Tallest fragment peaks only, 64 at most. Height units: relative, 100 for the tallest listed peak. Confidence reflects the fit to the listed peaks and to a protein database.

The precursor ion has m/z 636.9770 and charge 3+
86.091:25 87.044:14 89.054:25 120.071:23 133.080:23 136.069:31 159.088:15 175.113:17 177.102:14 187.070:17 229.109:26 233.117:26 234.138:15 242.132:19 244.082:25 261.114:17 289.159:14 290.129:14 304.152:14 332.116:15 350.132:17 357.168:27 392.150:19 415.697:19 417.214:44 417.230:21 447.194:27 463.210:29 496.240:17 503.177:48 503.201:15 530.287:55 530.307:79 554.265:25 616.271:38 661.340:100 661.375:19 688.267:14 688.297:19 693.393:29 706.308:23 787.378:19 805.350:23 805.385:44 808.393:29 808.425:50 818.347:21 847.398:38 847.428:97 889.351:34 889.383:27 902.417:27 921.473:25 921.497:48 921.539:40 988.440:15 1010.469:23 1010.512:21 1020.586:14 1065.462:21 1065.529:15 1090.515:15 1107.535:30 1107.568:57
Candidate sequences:
1) [Carbamidomethyl]-MADQISDAVLDYIIER [25%]
2) MAD[Carbamidomethyl]QISDAVLDYIIER [5%]
The fragments leave the site open.
Observed mass: 1907.909 Da
Peaks accounted for (top candidate):
86.091 25 ?
87.044 14 ?
89.054 25 ?
120.071 23 ?
133.080 23 ?
136.069 31 ?
159.088 15 ?
175.113 17 ?
177.102 14 ?
187.070 17 ?
229.109 26 ?
233.117 26 ?
234.138 15 ?
242.132 19 ?
244.082 25 ?
261.114 17 ?
289.159 14 ?
290.129 14 ?
304.152 14 ?
332.116 15 ?
350.132 17 ?
357.168 27 ?
392.150 19 ?
415.697 19 ?
417.214 44 ?
417.230 21 ?
447.194 27 ?
463.210 29 ?
496.240 17 ?
503.177 48 ?
503.201 15 b4
530.287 55 ?
530.307 79 ?
554.265 25 ?
616.271 38 b5
661.340 100 ?
661.375 19 ?
688.267 14 ?
688.297 19 ?
693.393 29 y5
706.308 23 ?
787.378 19 ?
805.350 23 ?
805.385 44 ?
808.393 29 ?
808.425 50 y6
818.347 21 b7
847.398 38 ?
847.428 97 ?
889.351 34 ?
889.383 27 b8
902.417 27 ?
921.473 25 ?
921.497 48 y7
921.539 40 ?
988.440 15 b9
1010.469 23 ?
1010.512 21 ?
1020.586 14 y8
1065.462 21 ?
1065.529 15 ?
1090.515 15 ?
1107.535 30 ?
1107.568 57 ?

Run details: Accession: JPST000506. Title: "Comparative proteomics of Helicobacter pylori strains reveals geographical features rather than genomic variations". Conditions of this sample: organism: Helicobacter pylori. The protease used was trypsin.